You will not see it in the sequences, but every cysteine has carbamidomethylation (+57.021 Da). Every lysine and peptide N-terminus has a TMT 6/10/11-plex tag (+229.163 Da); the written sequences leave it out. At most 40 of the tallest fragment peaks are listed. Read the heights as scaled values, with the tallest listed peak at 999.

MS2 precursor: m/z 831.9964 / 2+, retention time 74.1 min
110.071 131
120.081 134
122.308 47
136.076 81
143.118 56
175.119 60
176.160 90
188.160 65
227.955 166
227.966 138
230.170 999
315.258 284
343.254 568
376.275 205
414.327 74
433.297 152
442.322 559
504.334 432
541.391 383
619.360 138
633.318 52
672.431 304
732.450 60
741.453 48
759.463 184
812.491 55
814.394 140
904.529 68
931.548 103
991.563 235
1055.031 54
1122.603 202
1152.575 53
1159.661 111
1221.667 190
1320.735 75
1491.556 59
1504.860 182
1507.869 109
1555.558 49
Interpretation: LVVMSATLDAGK
Assignment confidence: 0.99
Modifications: only the fixed ones | Elemental formula: C68[13C]8H133N15[15N]2O21S | Mass error: -0.6 ppm | Share of listed intensity explained: 77% | Bond coverage: 10 of 11 | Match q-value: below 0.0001 | From protein: ATP-dependent RNA helicase DHX15 homolog (Dhx15, Q7K3M5) | Location: 221-232 | Precursor neutral mass: 1661.978 Da | Order not shown by the fragments: A6-T7
Marked peaks: whole tag (230.17), a1 (315.26), b1 (343.25), y1 (376.28), a2 (414.33), y2 (433.30), b2 (442.32), y3 (504.33), b3 (541.39), y4 (619.36), b4 (672.43), y5 (732.45), b5-H2O (741.45), b5 (759.46), b6-H2O (812.49), y7 (904.53), b7 (931.55), y8 (991.56), y9 (1122.60), b9 (1159.66), y10 (1221.67), y11 (1320.74)

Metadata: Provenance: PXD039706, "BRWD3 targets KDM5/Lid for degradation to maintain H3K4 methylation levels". The sample derives from Drosophila melanogaster. The sample: material: embryos; time: 18-24 h after egg laying; extract: anti-HA immunoprecipitation; mixed conditions: BRWD3-HA IP and Oregon-R control IP, 3 replicates each. Proteolysis: trypsin. Spectra were recorded on Orbitrap Fusion using HCD fragmentation.